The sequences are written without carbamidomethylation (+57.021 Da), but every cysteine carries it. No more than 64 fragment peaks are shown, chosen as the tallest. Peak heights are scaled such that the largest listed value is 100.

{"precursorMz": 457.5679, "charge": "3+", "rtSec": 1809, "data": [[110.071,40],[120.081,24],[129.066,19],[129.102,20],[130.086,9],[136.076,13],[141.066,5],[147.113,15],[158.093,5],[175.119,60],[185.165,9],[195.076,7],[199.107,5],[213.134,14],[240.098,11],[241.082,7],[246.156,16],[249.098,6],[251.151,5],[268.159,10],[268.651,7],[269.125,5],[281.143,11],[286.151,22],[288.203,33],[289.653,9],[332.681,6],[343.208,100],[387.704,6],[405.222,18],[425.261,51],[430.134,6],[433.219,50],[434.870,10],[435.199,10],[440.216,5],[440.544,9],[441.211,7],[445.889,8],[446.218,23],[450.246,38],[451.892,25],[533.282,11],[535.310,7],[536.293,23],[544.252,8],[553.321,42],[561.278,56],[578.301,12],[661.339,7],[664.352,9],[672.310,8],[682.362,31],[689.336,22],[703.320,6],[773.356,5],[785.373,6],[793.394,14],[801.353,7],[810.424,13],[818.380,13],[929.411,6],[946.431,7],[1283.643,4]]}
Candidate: REFQQEQHLR, very strong, 99%
Explained intensity: 61%
Bond coverage: 8 of 9
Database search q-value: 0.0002
Measured neutral mass: 1369.682 Da
Peptide ends: one end was not made by the enzyme
Order not shown by the fragments: R1-E2
Peak assignments: [(175.12, "y1 +R"), (288.20, "y2 +L"), (425.26, "y3 +H"), (213.13, "y3(2+)"), (553.32, "y4 +Q"), (682.36, "y5 +E"), (810.42, "y6 +Q"), (286.15, "b2 +RE"), (433.22, "b3 +F"), (561.28, "b4 +Q"), (281.14, "b4(2+)"), (689.34, "b5 +Q"), (818.38, "b6 +E"), (946.43, "b7 +Q"), (158.09, "y1-NH3"), (535.31, "y4-H2O"), (536.29, "y4-NH3"), (268.65, "y4-NH3(2+)"), (664.35, "y5-H2O"), (332.68, "y5-H2O(2+)"), (793.39, "y6-NH3"), (269.13, "b2-NH3"), (544.25, "b4-NH3"), (672.31, "b5-NH3"), (801.35, "b6-NH3"), (929.41, "b7-NH3"), (405.22, "a3"), (533.28, "a4"), (661.34, "a5"), (451.89, "precursor-NH3(3+)"), (251.15, "int HL"), (110.07, "imm(H)"), (120.08, "imm(F)")]

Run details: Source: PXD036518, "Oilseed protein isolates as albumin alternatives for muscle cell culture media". The study tests bulk oilseed protein isolates from rapeseed, cottonseed and soybean as cheap replacements for recombinant albumin in serum-free media for bovine muscle stem cells. The isolates were characterized by shotgun proteomics to relate their protein composition to their function in culture. Conditions of this sample: organism: Brassica napus; material: rapeseed protein isolate; extract: alkaline extraction, acid precipitation, soluble at pH 7.2, ultrafiltration 3 kDa. The protease used was trypsin. Instrument: Orbitrap Exploris 480; fragmentation: HCD.